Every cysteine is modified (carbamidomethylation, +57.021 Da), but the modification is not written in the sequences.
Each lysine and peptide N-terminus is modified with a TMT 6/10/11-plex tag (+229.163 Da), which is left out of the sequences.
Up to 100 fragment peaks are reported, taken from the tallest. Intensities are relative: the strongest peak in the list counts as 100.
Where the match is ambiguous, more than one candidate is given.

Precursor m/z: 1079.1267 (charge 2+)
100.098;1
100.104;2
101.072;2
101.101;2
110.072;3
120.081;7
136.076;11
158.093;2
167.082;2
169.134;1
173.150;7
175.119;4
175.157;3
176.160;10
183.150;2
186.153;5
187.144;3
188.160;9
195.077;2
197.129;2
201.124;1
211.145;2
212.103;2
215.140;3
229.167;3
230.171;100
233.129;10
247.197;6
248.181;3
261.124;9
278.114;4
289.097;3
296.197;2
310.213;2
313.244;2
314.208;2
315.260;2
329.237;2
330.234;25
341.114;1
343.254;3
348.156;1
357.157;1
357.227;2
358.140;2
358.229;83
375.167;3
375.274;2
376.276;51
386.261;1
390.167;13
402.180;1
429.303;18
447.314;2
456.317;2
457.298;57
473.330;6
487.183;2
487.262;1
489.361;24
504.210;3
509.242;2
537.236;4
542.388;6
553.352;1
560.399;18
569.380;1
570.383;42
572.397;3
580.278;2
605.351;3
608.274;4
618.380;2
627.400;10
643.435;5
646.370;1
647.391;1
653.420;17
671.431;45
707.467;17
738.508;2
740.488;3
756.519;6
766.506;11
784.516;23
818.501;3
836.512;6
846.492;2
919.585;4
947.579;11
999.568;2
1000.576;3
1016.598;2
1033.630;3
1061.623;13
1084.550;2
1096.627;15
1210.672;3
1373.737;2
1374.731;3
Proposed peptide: QVLTLYNPYEFALK
P(correct): 0.99
Formula: C98[13C]8H163N19[15N]2O26; Theoretical neutral mass: 2156.2287 Da; Error: +4.7 ppm; Bond coverage: 13 of 13
Peaks accounted for:
* 376.276 = y1
* 489.361 = y2
* 560.399 = y3
* 707.467 = y4
* 836.512 = y5
* 999.568 = y6
* 1096.627 = y7
* 1210.672 = y8
* 1373.737 = y9
* 358.229 = b1
* 457.298 = b2
* 570.383 = b3
* 671.431 = b4
* 784.516 = b5
* 947.579 = b6
* 1061.623 = b7
* 818.501 = y5-H2O
* 553.352 = b3-NH3
* 653.420 = b4-H2O
* 766.506 = b5-H2O
* 330.234 = a1
* 429.303 = a2
* 542.388 = a3
* 643.435 = a4
* 756.519 = a5
* 919.585 = a6
* 1033.630 = a7
* 187.144 = int(LT-CO)
* 197.129 = int(LT-H2O)
* 212.103 = int(NP)
* 215.140 = int(LT)
* 233.129 = int(PY-CO)
* 261.124 = int(PY)
* 278.114 = int(YN)
* 296.197 = int(VLT-H2O)
* 314.208 = int(VLT)
* 348.156 = int(EFA)
* 375.167 = int(YNP)
* 390.167 = int(PYE)
* 504.210 = int(NPYE)
* 537.236 = int(PYEF)
* 608.274 = int(PYEFA)
* 101.072 = imm. Q
* 120.081 = imm. F
* 136.076 = imm. Y
* 230.171 = intact tag
* 1000.576 = y6 M+1
* 1374.731 = y9 M+1

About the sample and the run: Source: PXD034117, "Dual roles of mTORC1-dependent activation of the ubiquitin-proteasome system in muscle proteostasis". Organism of origin: Mus musculus. Recorded for this sample: material: skeletal muscle. Digestion enzyme: trypsin. Analysis was carried out on Q Exactive HF.